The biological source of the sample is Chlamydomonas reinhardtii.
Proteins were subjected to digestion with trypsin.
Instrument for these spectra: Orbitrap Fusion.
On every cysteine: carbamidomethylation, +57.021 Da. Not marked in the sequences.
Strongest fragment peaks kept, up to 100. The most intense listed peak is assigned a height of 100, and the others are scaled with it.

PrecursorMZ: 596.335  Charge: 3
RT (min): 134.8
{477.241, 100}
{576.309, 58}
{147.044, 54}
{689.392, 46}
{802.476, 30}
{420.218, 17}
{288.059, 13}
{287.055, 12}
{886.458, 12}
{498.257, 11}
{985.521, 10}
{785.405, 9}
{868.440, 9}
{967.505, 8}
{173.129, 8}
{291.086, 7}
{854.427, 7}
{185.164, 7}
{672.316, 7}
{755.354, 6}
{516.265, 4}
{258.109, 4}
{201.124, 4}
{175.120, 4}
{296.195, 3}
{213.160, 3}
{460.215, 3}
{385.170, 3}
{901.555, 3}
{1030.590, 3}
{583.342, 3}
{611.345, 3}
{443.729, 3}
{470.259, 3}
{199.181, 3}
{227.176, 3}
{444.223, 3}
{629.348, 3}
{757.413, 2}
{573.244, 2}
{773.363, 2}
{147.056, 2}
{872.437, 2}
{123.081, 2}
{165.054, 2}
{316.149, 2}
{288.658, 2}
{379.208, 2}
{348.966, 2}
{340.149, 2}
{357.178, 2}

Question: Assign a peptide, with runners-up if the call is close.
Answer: LSISDIQEVILVGGSTR (prob. 0.99)

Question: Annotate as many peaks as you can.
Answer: 173.129 = a2 | 175.120 = y1 | 185.164 = int. VI-CO | 199.181 = int. IL-CO | 201.124 = b2 | 213.160 = int. VI | 227.176 = int. IL | 258.109 = int. QE | 288.658 = y6++ | 296.195 = b3-H2O | 316.149 = int. ISD | 357.178 = int. DIQ | 420.218 = y4 | 460.215 = y5-NH3 | 470.259 = int. IQEV | 477.241 = y5 | 498.257 = b5-H2O | 516.265 = b5 | 576.309 = y6 | 611.345 = b6-H2O | 629.348 = b6 | 689.392 = y7 | 757.413 = b7 | 802.476 = y8 | 868.440 = b8-H2O | 886.458 = b8 | 901.555 = y9 | 967.505 = b9-H2O | 985.521 = b9 | 1030.590 = y10

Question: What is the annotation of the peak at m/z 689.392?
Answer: m/z 689.392, ion y7, the last 7 residues (LVGGSTR), charge 1+.